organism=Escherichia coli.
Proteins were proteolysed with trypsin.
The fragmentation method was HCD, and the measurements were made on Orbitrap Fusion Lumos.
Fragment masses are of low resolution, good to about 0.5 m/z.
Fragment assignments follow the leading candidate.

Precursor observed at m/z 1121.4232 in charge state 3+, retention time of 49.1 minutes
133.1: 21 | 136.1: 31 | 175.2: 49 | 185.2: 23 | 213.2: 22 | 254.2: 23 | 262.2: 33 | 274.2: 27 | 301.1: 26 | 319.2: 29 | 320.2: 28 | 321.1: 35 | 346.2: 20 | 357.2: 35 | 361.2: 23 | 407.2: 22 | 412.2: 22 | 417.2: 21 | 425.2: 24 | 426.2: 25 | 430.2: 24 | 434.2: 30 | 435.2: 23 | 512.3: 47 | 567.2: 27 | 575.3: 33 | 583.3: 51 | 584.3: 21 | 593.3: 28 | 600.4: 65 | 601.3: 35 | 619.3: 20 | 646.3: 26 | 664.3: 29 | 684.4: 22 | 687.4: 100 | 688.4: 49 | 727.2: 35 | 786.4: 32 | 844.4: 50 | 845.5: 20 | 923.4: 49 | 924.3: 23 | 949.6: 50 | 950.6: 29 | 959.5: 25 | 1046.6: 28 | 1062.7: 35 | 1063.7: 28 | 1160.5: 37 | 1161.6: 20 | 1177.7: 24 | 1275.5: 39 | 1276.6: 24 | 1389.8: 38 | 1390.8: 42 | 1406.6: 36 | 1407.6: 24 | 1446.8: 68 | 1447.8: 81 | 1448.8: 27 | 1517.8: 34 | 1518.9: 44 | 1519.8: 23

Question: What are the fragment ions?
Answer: y1 at 175.2; y2 at 262.2; y3 at 425.2; y3++ at 213.2; y4 at 512.3; y5 at 583.3; y6 at 684.4; y7 at 844.4; y8 at 959.5; y9 at 1046.6; y10 at 1160.5; y11 at 1275.5; y12 at 1406.6; b3 at 319.2; b4 at 434.2; b6 at 664.3; b24++ at 1390.8; y3-H2O at 407.2; b3-H2O at 301.1; b6-H2O at 646.3; a1 at 133.1; Y immonium at 136.1; y5 isotope at 584.3; y7 isotope at 845.5; y10 isotope at 1161.6; y11 isotope at 1276.6; y12 isotope at 1407.6

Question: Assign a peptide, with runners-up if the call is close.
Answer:
#1 C[Carbamidomethyl]SADETPVC[Carbamidomethyl]C[Carbamidomethyl]C[Carbamidomethyl]MDVGTIMDNSDC[Carbamidomethyl]TASYSR | near certain

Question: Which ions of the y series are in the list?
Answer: y1, y2, y3, y4, y5, y6, y7, y8, y9, y10, y11 and y12.

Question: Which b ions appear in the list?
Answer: b3, b4, b6 and b24.

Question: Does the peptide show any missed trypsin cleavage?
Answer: Zero.